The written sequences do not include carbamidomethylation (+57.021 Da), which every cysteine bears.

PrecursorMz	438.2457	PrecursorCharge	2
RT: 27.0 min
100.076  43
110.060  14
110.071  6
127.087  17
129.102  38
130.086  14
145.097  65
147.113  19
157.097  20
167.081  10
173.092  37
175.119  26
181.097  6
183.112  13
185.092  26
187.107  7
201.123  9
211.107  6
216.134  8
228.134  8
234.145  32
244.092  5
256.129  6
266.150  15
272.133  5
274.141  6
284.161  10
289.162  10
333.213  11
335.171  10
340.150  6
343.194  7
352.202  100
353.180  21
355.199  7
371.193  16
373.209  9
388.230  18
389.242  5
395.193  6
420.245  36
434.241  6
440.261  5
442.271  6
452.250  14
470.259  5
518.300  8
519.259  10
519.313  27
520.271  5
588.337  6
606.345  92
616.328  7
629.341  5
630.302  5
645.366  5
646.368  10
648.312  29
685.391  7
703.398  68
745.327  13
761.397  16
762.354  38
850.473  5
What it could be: {"ATPSVSVSK": "99%"}
Calculated monoisotopic mass: 874.4760 Da
Precursor mass error: +1.0 ppm
Bond coverage: 7 of 8
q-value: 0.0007
Protein match: Lipopolysaccharide-responsive and beige-like anchor protein (LRBA, P50851)
Taxon: Homo sapiens
Peak annotations: 352.202 = y7++ | 606.345 = y6 | 703.398 = y7 | 145.097 = a2 | 129.102 = y1-H2O | 173.092 = b2 | 420.245 = y4 | 234.145 = y2 | 519.313 = y5 | 185.092 = internal PS | 157.097 = internal PS-CO | 147.113 = y1 | 371.193 = internal PSVS | 266.150 = internal PSV-H2O | 130.086 = y1-NH3 | 333.213 = y3 | 167.081 = internal PS-H2O | 284.161 = internal PSV | 373.209 = internal SVSV | 216.134 = y2-H2O | 343.194 = y7-H2O++ | 685.391 = y7-H2O | 187.107 = internal SV | 588.337 = y6-H2O | 256.129 = internal SVS-H2O | 274.141 = internal SVS | 470.259 = internal PSVSV

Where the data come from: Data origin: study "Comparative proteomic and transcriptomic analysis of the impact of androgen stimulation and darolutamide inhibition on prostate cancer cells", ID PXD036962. Sample from Homo sapiens. The sample: strain: VCaP; material: prostate cancer cell line. Proteins were proteolysed with trypsin. Peptides were fragmented with HCD and the spectra were recorded on Q Exactive Plus.